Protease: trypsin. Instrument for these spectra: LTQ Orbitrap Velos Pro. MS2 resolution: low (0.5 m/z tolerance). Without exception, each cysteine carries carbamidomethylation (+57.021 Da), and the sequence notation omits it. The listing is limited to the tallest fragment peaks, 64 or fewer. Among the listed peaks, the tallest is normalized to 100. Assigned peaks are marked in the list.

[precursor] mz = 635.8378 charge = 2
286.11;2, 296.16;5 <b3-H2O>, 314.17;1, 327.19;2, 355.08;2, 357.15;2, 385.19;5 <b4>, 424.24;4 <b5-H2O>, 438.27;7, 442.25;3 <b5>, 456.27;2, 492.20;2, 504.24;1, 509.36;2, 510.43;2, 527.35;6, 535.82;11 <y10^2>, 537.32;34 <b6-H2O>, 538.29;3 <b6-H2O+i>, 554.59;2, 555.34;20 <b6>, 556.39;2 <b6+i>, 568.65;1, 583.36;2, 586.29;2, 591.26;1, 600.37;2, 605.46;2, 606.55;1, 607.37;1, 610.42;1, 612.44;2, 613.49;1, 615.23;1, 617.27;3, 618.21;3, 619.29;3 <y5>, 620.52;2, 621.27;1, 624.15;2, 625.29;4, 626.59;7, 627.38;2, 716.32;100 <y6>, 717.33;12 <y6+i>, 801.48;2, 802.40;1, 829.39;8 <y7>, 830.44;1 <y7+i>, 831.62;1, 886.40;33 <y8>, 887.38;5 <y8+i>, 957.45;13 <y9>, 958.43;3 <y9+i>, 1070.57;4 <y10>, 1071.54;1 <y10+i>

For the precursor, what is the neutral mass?
1269.661 Da = 2 × (m/z − 1.00728).

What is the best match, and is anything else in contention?
VTIAGIPDEAER
Reliability: very strong, 99%

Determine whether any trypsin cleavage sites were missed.
Missed cleavages: none.

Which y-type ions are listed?
y5, y6, y7, y8, y9 and y10.